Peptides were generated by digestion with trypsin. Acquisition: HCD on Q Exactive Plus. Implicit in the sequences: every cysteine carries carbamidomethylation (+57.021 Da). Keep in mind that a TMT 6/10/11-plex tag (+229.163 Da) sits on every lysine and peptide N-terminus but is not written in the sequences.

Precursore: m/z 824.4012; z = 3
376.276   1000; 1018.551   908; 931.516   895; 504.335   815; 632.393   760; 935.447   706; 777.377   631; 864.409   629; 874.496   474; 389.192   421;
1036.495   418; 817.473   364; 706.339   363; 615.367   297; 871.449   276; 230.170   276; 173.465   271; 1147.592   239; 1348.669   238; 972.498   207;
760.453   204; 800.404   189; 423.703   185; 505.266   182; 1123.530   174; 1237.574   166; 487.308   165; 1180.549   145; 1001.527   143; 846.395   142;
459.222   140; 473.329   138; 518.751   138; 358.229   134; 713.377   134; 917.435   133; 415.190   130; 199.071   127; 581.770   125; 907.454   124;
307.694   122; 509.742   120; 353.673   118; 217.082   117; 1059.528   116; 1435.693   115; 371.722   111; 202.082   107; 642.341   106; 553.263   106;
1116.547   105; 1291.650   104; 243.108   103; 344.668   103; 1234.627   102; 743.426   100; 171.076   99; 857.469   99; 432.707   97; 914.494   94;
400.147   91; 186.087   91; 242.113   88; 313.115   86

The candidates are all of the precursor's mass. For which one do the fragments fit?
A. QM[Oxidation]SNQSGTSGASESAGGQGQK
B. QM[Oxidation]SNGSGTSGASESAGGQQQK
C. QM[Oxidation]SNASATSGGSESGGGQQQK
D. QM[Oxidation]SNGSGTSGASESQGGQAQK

Candidate C.

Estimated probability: 0.99
Peak annotations: y1 376.276 | y2 504.335 | y3 632.393 | y4 760.453 | y5 817.473 | y6 874.496 | y7 931.516 | y8 1018.551 | y9 1147.592 | y10 1234.627 | y11 1291.650 | y12 1348.669 | y13 1435.693 | b1 358.229 | b2 505.266 | b4 706.339 | b5 777.377 | b6 864.409 | b7 935.447 | b8 1036.495 | b9 1123.530 | b10 1180.549 | b11 1237.574 | y2-NH3 487.308 | y3-NH3 615.367 | y4-NH3 743.426 | y6-NH3 857.469 | y7-NH3 914.494 | y8-NH3 1001.527 | b4-CH4SO 642.341 | b5-CH4SO 713.377 | b6-H2O 846.395 | b7-CH4SO 871.449 | b7-H2O 917.435 | b8-CH4SO 972.498 | b9-CH4SO 1059.528 | b10-CH4SO 1116.547 | a7 907.454 | internal-NA 186.087 | internal-SE-H2O 199.071 | internal-SN 202.082 | internal-SE 217.082 | internal-GGQ 243.108 | whole tag 230.170